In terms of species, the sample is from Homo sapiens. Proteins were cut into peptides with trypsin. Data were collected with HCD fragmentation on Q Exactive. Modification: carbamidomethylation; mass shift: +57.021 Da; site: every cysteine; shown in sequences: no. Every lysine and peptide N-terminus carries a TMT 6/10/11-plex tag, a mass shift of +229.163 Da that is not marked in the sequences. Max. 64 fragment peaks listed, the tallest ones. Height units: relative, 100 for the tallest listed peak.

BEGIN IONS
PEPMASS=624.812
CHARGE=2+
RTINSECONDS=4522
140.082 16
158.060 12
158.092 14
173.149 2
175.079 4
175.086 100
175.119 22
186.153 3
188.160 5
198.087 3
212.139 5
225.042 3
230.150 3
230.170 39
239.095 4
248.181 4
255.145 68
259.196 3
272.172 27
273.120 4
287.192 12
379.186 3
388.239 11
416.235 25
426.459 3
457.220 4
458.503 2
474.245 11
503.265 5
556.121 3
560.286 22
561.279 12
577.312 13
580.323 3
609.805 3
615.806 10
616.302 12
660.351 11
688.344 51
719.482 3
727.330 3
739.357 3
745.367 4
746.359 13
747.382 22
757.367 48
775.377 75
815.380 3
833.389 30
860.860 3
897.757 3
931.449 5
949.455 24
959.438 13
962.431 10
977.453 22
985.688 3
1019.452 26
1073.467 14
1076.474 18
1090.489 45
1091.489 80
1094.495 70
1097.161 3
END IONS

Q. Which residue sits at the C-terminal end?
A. R = arginine.

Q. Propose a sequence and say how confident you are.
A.
* GESGQSW[Oxidation]PR 0.90

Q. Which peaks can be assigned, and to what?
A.
158.092,y1-NH3
175.119,y1
230.170,intact tag
255.145,y2-NH3
259.196,a1
272.172,y2
273.120,internal SGQ
287.192,b1
388.239,a2
416.235,b2
457.220,y3-NH3
474.245,y3
503.265,b3
560.286,b4
561.279,y4
615.806,precursor-H2O++
616.302,precursor-NH3++
660.351,a5
688.344,b5
746.359,y6
747.382,a6
757.367,b6-H2O
775.377,b6
815.380,y7-H2O
833.389,y7
949.455,a7
959.438,b7-H2O
962.431,y8
977.453,b7

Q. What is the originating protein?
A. Prostaglandin E synthase 3 (PTGES3, Q15185), residues 80 to 88.

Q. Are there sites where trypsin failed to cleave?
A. Zero missed sites.

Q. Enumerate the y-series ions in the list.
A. y1, y2, y3, y4, y6, y7 and y8.

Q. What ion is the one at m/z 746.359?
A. The ion y6 accounts for m/z 746.359: the last 6 residues (GQSWPR), charge 1+.